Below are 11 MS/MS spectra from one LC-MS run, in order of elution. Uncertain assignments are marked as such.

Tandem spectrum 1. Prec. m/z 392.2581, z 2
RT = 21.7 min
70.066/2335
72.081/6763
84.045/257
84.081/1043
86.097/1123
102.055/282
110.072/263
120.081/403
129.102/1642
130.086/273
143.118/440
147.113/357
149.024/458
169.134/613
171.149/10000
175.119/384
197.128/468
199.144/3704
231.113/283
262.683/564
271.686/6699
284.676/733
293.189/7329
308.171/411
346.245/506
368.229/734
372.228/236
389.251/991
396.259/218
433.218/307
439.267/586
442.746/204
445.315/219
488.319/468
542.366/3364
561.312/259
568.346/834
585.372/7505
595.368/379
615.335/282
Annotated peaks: 70.066 (P immonium) | 72.081 (V immonium) | 84.081 (K-NH3 immonium) | 129.102 (y(1)-H2O) | 130.086 (y(1)-NH3) | 147.113 (y(1)) | 169.134 (internal VP-CO) | 171.149 (a(2)) | 197.128 (internal VP) | 199.144 (b(2)) | 284.676 (y(5)-NH3 2+) | 293.189 (y(5) 2+) | 368.229 (internal PVK(+43.01)) | 372.228 (y(3)-NH3) | 389.251 (y(3)) | 439.267 (internal PVK(+43.01)A) | 488.319 (y(4)) | 568.346 (y(5)-NH3) | 585.372 (y(5))
Putative IDs:
* VVPVK(+43.01)AK (confidence 0.90)
Modified residues: carbamylation on K5
Matched intensity: 73%
Taxon: Homo sapiens

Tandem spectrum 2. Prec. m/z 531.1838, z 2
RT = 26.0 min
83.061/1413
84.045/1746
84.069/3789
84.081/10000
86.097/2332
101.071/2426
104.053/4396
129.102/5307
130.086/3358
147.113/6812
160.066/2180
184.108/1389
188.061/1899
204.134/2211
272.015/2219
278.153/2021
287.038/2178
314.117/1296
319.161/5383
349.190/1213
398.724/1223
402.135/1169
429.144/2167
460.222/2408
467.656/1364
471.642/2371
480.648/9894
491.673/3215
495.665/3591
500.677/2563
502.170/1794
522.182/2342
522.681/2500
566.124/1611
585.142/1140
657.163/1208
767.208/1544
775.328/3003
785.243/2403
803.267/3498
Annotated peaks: 84.045 (E-H2O immonium) | 84.081 (K-NH3 immonium) | 101.071 (a(1)) | 104.053 (M immonium) | 129.102 (y(1)-H2O) | 130.086 (y(1)-NH3) | 147.113 (y(1)) | 278.153 (y(2)) | 314.117 (b(3)-NH3) | 349.190 (y(3)) | 460.222 (y(4)-H2O) | 522.182 (parent-H2O 2+) | 522.681 (parent-H2O 2+ isotope) | 566.124 (b(5)-H2O) | 785.243 (y(7)-NH3)
Putative IDs:
* QMAAEEAMK with an iron(III) ion in place of three protons (+52.911 Da) (unlocalised) (confidence 0.40)

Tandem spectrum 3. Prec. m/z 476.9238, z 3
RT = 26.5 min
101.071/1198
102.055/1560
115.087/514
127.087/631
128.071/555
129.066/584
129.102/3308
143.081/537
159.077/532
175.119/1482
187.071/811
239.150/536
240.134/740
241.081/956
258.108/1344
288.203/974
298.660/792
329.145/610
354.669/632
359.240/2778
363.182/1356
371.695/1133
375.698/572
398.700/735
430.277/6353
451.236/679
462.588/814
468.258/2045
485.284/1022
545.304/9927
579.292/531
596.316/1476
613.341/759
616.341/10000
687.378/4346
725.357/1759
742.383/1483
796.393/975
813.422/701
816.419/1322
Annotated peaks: 101.071 (Q immonium) | 102.055 (E immonium) | 115.087 (internal AA-CO) | 143.081 (internal AA) | 159.077 (internal AD-CO) | 175.119 (y(1)) | 187.071 (internal AD) | 239.150 (b(2)-H2O) | 240.134 (b(2)-NH3) | 258.108 (internal QE) | 288.203 (y(2)) | 298.660 (b(5)-NH3 2+) | 329.145 (internal QEA) | 359.240 (y(3)) | 363.182 (b(6)-NH3 2+) | 371.695 (b(6) 2+) | 398.700 (b(7)-NH3 2+) | 430.277 (y(4)) | 468.258 (b(4)-NH3) | 485.284 (b(4)) | 545.304 (y(5)) | 596.316 (b(5)-NH3) | 613.341 (b(5)) | 616.341 (y(6)) | 687.378 (y(7)) | 725.357 (b(6)-NH3) | 742.383 (b(6)) | 796.393 (b(7)-NH3) | 813.422 (b(7)) | 816.419 (y(8))
Putative IDs:
* KQGK(+43.01)QEAADAALR (confidence 0.90)
Modified residues: carbamylation on K4
Matched intensity: 87%
Taxon: Homo sapiens

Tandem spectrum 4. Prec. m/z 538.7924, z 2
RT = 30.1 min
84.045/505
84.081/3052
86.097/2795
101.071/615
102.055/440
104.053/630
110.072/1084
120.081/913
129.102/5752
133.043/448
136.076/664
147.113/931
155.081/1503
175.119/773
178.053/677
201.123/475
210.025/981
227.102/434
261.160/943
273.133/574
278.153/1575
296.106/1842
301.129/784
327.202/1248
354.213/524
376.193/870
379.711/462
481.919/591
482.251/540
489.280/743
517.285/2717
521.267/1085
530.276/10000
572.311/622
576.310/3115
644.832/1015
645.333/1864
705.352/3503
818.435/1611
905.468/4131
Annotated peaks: 84.045 (E-H2O immonium) | 86.097 (L/I immonium) | 102.055 (E immonium) | 175.119 (y(1)) | 201.123 (internal SL) | 354.213 (b(3)-H2O) | 376.193 (y(3)) | 489.280 (y(4)) | 530.276 (parent-NH3 2+) | 576.310 (y(5)) | 705.352 (y(6)) | 818.435 (y(7)) | 905.468 (y(8))
Putative IDs:
* K(+43.01)SLESINSR (confidence 0.45)
* (+43.01)-KSLESINSR (confidence 0.45)
Taxon: Homo sapiens

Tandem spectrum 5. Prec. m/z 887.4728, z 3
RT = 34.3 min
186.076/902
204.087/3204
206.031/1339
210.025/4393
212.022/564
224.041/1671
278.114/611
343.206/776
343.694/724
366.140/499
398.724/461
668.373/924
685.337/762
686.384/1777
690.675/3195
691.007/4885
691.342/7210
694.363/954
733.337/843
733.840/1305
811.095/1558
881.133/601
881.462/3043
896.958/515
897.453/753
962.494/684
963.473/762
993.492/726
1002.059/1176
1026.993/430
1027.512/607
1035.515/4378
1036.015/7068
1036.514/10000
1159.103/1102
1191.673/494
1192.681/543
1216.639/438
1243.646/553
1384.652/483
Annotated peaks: 343.206 (y(3)) | 398.724 (y(7) 2+) | 811.095 (y(21) 3+) | 881.133 (parent-H2O 3+) | 881.462 (parent-NH3 3+) | 1002.059 (y(17) 2+) | 1035.515 (y(9)-H2O) | 1036.514 (y(9)-NH3) | 1159.103 (b(20) 2+)
Putative IDs:
* VENGQEPVIKLENRQEARPEPAR with an M+1 precursor (confidence 0.30)
* VEN(+0.98)GQEPVIKLENRQEARPEPAR (confidence 0.15)

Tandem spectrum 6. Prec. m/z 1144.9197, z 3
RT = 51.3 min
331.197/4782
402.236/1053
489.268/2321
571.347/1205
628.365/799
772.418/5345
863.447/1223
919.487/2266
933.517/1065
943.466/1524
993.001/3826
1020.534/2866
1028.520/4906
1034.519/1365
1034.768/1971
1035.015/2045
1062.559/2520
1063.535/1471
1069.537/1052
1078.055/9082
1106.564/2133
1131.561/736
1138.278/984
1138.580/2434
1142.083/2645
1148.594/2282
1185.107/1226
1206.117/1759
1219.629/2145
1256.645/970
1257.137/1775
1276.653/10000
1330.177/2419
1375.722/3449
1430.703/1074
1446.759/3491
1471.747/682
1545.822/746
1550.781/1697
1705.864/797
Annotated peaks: 331.197 (y(3)) | 402.236 (y(4)) | 489.268 (y(5)) | 571.347 (b(5)) | 628.365 (b(6)) | 772.418 (y(8)) | 863.447 (b(15) 2+) | 919.487 (y(9)) | 933.517 (b(9)) | 943.466 (b(16) 2+) | 993.001 (b(17) 2+) | 1020.534 (y(10)) | 1028.520 (b(18) 2+) | 1062.559 (b(10)) | 1069.537 (b(19)-NH3 2+) | 1078.055 (b(19) 2+) | 1106.564 (b(20) 2+) | 1131.561 (y(11)-NH3) | 1138.580 (parent-NH3 3+) | 1142.083 (b(21) 2+) | 1148.594 (y(11)) | 1185.107 (y(22) 2+) | 1206.117 (b(22) 2+) | 1219.629 (y(12)) | 1256.645 (b(23) 2+) | 1257.137 (b(23) 2+ isotope) | 1276.653 (y(13)) | 1330.177 (b(24) 2+) | 1375.722 (y(14)) | 1430.703 (y(27) 2+) | 1446.759 (y(15)) | 1471.747 (b(27) 2+) | 1545.822 (y(16)) | 1550.781 (b(29) 2+) | 1705.864 (y(17))
Putative IDs:
* LLSKEGPAHEPKFQYC(+57.02)VAVGAQTFPSVSAPSK with an M+2 precursor (confidence 0.99)
Modified residues: carbamidomethylation on C16
Matched intensity: 92%
Taxon: Homo sapiens

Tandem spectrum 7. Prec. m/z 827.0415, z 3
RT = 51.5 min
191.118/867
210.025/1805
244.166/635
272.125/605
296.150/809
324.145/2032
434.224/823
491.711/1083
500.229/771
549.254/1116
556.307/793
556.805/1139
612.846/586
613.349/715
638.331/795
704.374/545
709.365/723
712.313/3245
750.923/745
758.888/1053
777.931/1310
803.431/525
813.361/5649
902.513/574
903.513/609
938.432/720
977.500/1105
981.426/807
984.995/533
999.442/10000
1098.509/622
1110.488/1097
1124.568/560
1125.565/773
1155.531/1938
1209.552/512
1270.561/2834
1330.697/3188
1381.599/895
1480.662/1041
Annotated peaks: 191.118 (a(2)) | 272.125 (internal N(+0.98)GV) | 434.224 (y(4)) | 491.711 (y(8)-NH3 2+) | 500.229 (y(8) 2+) | 549.254 (y(5)) | 638.331 (b(5)) | 709.365 (b(6)) | 712.313 (y(6)) | 813.361 (y(7)) | 938.432 (b(8)) | 981.426 (y(8)-H2O) | 999.442 (y(8)) | 1098.509 (y(9)) | 1110.488 (b(10)) | 1155.531 (y(10)) | 1209.552 (b(11)) | 1270.561 (y(11)) | 1381.599 (b(13)) | 1480.662 (b(14))
Putative IDs:
* AFKQYANDN(+0.98)GVDGVWTYDDATK (confidence 0.95)
Modified residues: deamidation on N9
Matched intensity: 64%
Taxon: Streptococcus sp.

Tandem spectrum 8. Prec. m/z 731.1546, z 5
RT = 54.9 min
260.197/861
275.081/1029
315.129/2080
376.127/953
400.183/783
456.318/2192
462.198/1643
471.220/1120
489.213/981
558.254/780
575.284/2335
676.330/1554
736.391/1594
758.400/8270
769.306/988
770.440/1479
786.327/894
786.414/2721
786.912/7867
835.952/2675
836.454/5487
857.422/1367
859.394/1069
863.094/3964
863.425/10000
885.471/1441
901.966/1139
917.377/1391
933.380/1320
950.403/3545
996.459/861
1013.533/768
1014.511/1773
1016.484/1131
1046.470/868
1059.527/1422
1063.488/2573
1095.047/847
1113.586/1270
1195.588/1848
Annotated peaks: 260.197 (y(2)) | 275.081 (internal C(+57.02)N) | 315.129 (b(3)) | 376.127 (internal TC(+57.02)N) | 400.183 (internal PTSN) | 456.318 (y(4)) | 462.198 (b(4)) | 471.220 (internal PTSNA) | 489.213 (internal LTC(+57.02)N) | 558.254 (b(5)-NH3) | 575.284 (b(5)) | 676.330 (b(6)) | 736.391 (y(13) 2+) | 770.440 (y(7)) | 786.912 (y(14) 2+) | 836.454 (y(15) 2+) | 863.425 (y(24) 3+) | 885.471 (y(8)) | 901.966 (y(16) 2+) | 933.380 (b(8)-NH3) | 950.403 (b(8)) | 1014.511 (y(9)) | 1046.470 (b(9)-NH3) | 1059.527 (y(19) 2+) | 1063.488 (b(9)) | 1095.047 (y(20) 2+) | 1113.586 (y(10)) | 1195.588 (y(22) 2+)
Putative IDs:
* NAEFLTC(+57.02)NIPTSNASNNMVTTEKVEN(+0.98)GQEPVIK with an M+1 precursor (confidence 0.90)
Modified residues: carbamidomethylation on C7 and deamidation on N26
Matched intensity: 70%
Taxon: Homo sapiens

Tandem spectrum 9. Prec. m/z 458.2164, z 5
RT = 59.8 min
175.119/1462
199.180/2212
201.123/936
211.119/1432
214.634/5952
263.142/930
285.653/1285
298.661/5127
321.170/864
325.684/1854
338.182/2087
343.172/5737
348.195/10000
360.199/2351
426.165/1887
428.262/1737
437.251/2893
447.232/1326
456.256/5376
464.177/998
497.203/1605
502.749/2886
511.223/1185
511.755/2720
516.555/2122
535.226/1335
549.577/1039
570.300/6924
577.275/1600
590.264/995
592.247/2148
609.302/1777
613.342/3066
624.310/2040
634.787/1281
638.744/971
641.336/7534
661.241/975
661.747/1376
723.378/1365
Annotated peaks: 175.119 (y(1)) | 211.119 (b(2)-NH3) | 285.653 (b(5) 2+) | 321.170 (b(6) 2+) | 338.182 (y(2)) | 343.172 (b(3)) | 428.262 (a(4)) | 437.251 (y(3)) | 447.232 (y(7) 2+) | 456.256 (b(4)) | 502.749 (y(8)-H2O 2+) | 511.755 (y(8) 2+) | 516.555 (y(12) 3+) | 549.577 (y(13) 3+) | 570.300 (b(5)) | 577.275 (y(9) 2+) | 609.302 (y(5)) | 613.342 (a(6)) | 624.310 (b(6)-NH3) | 641.336 (b(6)) | 661.241 (y(10) 2+) | 661.747 (y(10) 2+ isotope) | 723.378 (b(7)-NH3)
Putative IDs:
* ARDINAVLIDMERQGDVYR, carrying an iron(III) ion in place of three protons (+52.911 Da) at an undetermined site (confidence 0.90)
Taxon: Homo sapiens

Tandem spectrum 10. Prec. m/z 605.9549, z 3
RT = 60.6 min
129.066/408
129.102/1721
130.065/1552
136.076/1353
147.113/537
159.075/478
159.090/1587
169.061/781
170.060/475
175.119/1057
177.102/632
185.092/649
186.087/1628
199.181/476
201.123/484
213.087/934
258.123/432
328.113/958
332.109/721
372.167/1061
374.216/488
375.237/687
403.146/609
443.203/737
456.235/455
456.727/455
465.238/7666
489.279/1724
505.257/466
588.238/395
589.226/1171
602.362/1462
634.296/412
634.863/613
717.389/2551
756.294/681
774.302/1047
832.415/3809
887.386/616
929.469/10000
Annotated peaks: 159.090 (W immonium) | 169.061 (b(2)-NH3) | 175.119 (y(1)) | 185.092 (internal PD-CO) | 186.087 (b(2)) | 201.123 (internal SI) | 213.087 (internal PD) | 258.123 (internal WA) | 328.113 (internal PDD) | 332.109 (internal TDD) | 372.167 (b(3)) | 375.237 (y(3)) | 403.146 (internal ATDD) | 443.203 (b(4)) | 456.235 (y(8)-H2O 2+) | 456.727 (y(8)-NH3 2+) | 465.238 (y(8) 2+) | 489.279 (y(4)) | 602.362 (y(5)) | 717.389 (y(6)) | 756.294 (b(7)-H2O) | 774.302 (b(7)) | 832.415 (y(7)) | 887.386 (b(8)) | 929.469 (y(8))
Putative IDs:
* GQWATDDIPDDLNSIR (confidence 0.99)
Modified residues: none
Matched intensity: 79%
Taxon: Homo sapiens

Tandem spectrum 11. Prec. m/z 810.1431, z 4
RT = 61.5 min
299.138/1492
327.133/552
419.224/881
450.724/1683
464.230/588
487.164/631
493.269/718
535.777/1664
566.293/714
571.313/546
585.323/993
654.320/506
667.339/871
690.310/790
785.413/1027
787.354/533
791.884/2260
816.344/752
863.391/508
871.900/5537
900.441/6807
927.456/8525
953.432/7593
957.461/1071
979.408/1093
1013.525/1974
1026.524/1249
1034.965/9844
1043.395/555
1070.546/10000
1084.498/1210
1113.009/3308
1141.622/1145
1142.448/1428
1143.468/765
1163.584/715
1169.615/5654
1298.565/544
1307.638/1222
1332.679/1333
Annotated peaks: 419.224 (y(5)) | 450.724 (b(8) 2+) | 464.230 (y(9) 2+) | 487.164 (internal YYC(+57.02)) | 566.293 (y(6)) | 667.339 (y(7)) | 785.413 (b(7)) | 900.441 (b(8)) | 927.456 (y(9))
Putative IDs:
* ISRVEAEDVGVYYC(+57.02)AN(+0.98)LQELPYTFGGGTK (confidence 0.40)
* ISRVEAEDVGVYYC(+57.02)ANLQELPYTFGGGTK with an M+1 precursor (confidence 0.35)
* ISRVEAEDVGVYYC(+57.02)ANLQ(+0.98)ELPYTFGGGTK (confidence 0.10)

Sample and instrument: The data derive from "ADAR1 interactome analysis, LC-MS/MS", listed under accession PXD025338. Sample organism: Homo sapiens. The study examines how the E3 ubiquitin ligase SMURF2 regulates the RNA editing enzyme ADAR1p110 and its protein-protein interactions. Tagged ADAR1p110 or MYC-tagged proteins were immunoprecipitated from transduced HEK-293T cells and the co-purified proteins were identified by LC-MS/MS. The proteins were cleaved with trypsin. MS instrument: Q Exactive | fragmentation: HCD.